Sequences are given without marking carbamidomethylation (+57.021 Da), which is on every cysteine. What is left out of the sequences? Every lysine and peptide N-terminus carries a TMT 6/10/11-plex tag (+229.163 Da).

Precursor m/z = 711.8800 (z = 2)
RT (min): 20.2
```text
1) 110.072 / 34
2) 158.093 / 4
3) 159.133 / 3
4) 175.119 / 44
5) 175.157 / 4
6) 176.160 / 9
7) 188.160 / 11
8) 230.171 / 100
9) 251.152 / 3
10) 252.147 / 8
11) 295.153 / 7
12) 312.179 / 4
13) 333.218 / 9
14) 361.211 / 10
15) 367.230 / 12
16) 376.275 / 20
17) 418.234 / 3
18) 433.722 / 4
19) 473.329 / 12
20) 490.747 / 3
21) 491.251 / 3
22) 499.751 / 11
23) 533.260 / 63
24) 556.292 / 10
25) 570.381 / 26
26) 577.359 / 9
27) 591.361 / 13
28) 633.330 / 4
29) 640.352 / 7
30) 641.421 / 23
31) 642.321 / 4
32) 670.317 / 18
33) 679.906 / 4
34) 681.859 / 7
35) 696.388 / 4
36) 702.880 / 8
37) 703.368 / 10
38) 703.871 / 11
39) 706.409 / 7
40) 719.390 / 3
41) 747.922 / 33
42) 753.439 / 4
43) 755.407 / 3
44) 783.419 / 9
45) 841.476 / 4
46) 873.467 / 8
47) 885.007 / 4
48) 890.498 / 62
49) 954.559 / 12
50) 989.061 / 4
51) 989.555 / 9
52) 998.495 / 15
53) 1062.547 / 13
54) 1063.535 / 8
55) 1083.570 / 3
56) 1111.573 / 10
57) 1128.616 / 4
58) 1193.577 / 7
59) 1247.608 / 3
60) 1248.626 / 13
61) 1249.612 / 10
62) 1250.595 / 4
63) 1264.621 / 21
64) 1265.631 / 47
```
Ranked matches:
1) MGDHLTNLHR (99%)
Modifications: only the fixed ones
Elemental formula: C57[13C]4H100N19[15N]O17S
Bond coverage: 8 of 9
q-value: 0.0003
Neutral mass: 1421.745 Da
Residues the ladder does not order: T6-N7
Marked peaks: 175.119 [y1], 312.179 [y2], 640.352 [y5], 753.439 [y6], 890.498 [y7], 1062.547 [y9], 361.211 [b1], 418.234 [b2], 533.260 [b3], 670.317 [b4], 998.495 [b7], 499.751 [b7^2+], 1111.573 [b8], 556.292 [b8^2+], 158.093 [y1-NH3], 295.153 [y2-NH3], 873.467 [y7-NH3], 433.722 [b6-H2O^2+], 490.747 [b7-H2O^2+], 333.218 [a1], 642.321 [a4], 702.880 [precursor-H2O^2+], 703.368 [precursor-NH3^2+], 251.152 [int HL], 110.072 [imm(H)], 230.171 [whole tag], 491.251 [b7-H2O^2+ iso1], 703.871 [precursor-NH3^2+ iso1]

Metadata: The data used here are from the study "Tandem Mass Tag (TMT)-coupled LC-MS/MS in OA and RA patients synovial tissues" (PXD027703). The sample was taken from Homo sapiens. Recorded for this sample: run type: fraction series; material: synovial tissue; mixed groups: rheumatoid arthritis pools and osteoarthritis pools; extract: high pH reversed-phase peptide fraction. Protease: trypsin. Instrument = Q Exactive; fragmentation = HCD.